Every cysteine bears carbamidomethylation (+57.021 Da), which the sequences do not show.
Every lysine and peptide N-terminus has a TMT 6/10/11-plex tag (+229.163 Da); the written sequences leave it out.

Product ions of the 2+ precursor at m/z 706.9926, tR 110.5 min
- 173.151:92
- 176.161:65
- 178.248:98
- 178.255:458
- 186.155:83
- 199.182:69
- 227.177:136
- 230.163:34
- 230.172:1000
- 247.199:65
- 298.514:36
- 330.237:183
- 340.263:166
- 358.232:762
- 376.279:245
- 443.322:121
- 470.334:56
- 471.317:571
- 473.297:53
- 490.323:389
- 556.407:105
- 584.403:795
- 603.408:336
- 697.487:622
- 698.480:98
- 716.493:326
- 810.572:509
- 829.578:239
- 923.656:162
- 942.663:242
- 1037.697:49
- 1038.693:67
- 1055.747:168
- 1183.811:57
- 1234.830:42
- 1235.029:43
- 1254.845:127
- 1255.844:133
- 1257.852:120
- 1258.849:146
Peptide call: QLLLLINK, probability 0.99
Elemental formula: C61[13C]8H123N13[15N]2O15 | Precursor mass error: +12.3 ppm | Matched intensity: 81% | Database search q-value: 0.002 | Protein match: Serine/threonine protein kinase (Dhaf_2036, B8FRF8) | Residues: 165-172 | Neutral mass: 1411.971 Da | Order not fixed by the main ion series: none
Ions assigned: 199.182 LL-CO internal, 227.177 LL internal, 230.172 cleaved tag, 330.237 a1, 340.263 LLL internal, 358.232 b1, 376.279 y1, 443.322 a2, 471.317 b2, 473.297 y2-NH3, 490.323 y2, 556.407 a3, 584.403 b3, 603.408 y3, 697.487 b4, 698.480 p-NH3 2+, 716.493 y4, 810.572 b5, 829.578 y5, 923.656 b6, 942.663 y6, 1037.697 b7, 1055.747 y7

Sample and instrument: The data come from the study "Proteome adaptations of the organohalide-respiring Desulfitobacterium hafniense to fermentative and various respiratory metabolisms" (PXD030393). The sample was prepared from Desulfitobacterium hafniense DCB-2. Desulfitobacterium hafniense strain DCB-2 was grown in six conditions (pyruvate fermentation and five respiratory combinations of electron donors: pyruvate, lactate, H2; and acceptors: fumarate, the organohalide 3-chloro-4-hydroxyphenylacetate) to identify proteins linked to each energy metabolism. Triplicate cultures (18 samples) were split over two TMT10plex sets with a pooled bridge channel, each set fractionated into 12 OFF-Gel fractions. Experimental condition: strain: DCB-2; material: cells; extract: OFF-Gel peptide fraction; fraction: 12. The protease here was trypsin. Instrument = Orbitrap Fusion Lumos; fragmentation = HCD.